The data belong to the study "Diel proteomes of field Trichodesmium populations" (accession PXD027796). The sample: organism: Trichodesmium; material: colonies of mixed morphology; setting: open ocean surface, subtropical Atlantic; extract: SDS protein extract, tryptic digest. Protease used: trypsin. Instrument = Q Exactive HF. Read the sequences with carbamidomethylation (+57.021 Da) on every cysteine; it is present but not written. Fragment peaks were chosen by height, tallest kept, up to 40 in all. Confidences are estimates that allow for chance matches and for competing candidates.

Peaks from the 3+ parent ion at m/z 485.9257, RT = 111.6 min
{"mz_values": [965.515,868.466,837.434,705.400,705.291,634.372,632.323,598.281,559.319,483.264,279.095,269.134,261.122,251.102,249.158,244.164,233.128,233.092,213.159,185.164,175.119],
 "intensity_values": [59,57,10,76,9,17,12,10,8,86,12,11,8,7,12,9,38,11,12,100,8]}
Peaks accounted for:
* 244.16 = y2 +PK
* 634.37 = y5 +FRS
* 705.40 = y6 +A
* 868.47 = y7 +Y
* 965.52 = y8 +P
* 483.26 = y8++
* 213.16 = b2 +VI
* 185.16 = a2
* 233.13 = int(PY-CO)
* 251.10 = int(YD-CO)
* 261.12 = int(PY)
* 279.10 = int(YD)
Ranking:
1. VIYDPYAFRSPK	confident, 99%
Calculated monoisotopic mass: 1454.7558 Da; Mass error: -0.4 ppm; Explained intensity: 84%; Bonds covered: 6 of 11; Order not fixed by the main ion series: V1-I2, Y3-D4, F8-S10, P11-K12